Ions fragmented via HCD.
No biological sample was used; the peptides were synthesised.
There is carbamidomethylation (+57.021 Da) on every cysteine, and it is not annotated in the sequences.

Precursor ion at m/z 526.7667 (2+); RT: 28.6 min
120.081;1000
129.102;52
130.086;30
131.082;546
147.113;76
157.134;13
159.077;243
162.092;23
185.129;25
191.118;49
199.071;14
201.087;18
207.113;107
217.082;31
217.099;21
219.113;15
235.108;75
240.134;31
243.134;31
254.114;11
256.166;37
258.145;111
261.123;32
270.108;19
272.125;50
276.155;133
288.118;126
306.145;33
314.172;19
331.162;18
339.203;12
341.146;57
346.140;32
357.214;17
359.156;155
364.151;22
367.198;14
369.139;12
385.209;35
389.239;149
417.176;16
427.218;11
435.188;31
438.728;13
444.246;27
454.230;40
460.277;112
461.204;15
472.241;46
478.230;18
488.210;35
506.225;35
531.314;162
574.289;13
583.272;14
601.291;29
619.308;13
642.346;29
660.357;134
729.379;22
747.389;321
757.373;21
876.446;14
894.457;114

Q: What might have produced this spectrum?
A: SAFSEAALEK
Reliability: 0.99

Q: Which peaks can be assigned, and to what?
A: 120.081 immonium F, 129.102 y1-H2O, 130.086 y1-NH3, 131.082 a2, 147.113 y1, 157.134 internal AL-CO, 159.077 b2, 185.129 internal AL, 191.118 internal AF-CO, 199.071 internal SE-H2O, 201.087 internal EA, 207.113 internal FS-CO, 217.082 internal SE, 217.099 internal FS-H2O, 219.113 internal AF, 235.108 internal FS, 243.134 internal LE, 254.114 internal EAA-H2O, 256.166 internal AAL, 258.145 y2-H2O, 270.108 internal SEA-H2O, 272.125 internal EAA, 276.155 y2, 288.118 internal SEA, 306.145 b3, 314.172 internal ALE, 346.140 internal FSE-H2O, 359.156 internal SEAA, 364.151 internal FSE, 385.209 internal EAAL, 389.239 y3, 435.188 internal AFSE, 438.728 y8-H2O²⁺, 460.277 y4, 531.314 y5, 642.346 y6-H2O, 660.357 y6, 729.379 y7-H2O, 747.389 y7, 876.446 y8-H2O, 894.457 y8

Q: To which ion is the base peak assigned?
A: m/z 120.081 = immonium F; the immonium ion of phenylalanine.

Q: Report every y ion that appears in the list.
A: y1, y2, y3, y4, y5, y6, y7 and y8.

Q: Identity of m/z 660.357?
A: The peak at m/z 660.357 is assigned to y6, which represents the last 6 residues (EAALEK), charge 1+.